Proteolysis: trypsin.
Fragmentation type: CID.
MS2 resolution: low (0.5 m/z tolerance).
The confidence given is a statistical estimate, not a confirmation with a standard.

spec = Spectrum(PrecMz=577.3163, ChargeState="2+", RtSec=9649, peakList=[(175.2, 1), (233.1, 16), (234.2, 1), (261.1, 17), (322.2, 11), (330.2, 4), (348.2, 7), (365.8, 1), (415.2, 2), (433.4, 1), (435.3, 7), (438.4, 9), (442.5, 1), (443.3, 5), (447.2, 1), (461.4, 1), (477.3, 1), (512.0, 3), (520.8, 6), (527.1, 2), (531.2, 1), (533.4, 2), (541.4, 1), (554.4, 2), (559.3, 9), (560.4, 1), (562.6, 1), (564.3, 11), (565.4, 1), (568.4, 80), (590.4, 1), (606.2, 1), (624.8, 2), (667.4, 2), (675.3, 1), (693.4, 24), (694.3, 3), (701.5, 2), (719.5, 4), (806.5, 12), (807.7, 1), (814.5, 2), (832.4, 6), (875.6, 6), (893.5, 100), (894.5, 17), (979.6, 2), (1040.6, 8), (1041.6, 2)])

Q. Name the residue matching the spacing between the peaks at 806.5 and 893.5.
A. A residue mass of 87.0, that of serine (S), matches the observed gap of 87.0.

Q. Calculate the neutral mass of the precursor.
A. 1152.618 Da, from (m/z − 1.00728) × 2.

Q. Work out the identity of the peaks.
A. 175.2 y1 +R, 322.2 y2 +F, 435.3 y3 +L, 564.3 y4 +E, 693.4 y5 +E, 806.5 y6 +L, 893.5 y7 +S, 1040.6 y8 +F, 520.8 y8^2+, 261.1 b2 +IF, 348.2 b3 +S, 719.5 b6 +LEE, 832.4 b7 +L, 875.6 y7-H2O, 438.4 y7-H2O^2+, 512.0 y8-H2O^2+, 330.2 b3-H2O, 443.3 b4-H2O, 233.1 a2, 568.4 p-H2O^2+, 565.4 y4 isotope, 694.3 y5 isotope, 894.5 y7 isotope, 1041.6 y8 isotope

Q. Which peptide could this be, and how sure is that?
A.
1. IFSLEELFR [0.99]

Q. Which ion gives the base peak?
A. The peak at m/z 893.5 is y7: the last 7 residues (SLEELFR), charge 1+.